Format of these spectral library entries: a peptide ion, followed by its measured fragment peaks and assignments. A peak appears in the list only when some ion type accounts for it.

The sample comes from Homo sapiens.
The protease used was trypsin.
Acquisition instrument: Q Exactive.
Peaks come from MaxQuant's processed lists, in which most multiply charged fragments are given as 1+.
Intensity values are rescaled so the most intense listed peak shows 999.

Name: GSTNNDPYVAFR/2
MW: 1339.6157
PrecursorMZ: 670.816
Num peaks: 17
145.060 33 b2
158.091 30 y1-NH3
175.118 163 y1
216.096 36 internal TN
228.097 52 b3-H2O
261.122 28 internal PY
322.186 89 y2
327.131 28 internal NDP
344.122 31 internal NND
376.707 37 y6++
393.222 228 y3
492.295 49 y4
752.405 999 y6
867.431 189 y7
981.476 127 y8
1078.500 35 y9-NH3
1095.523 31 y9
Confidence in the match: 0.99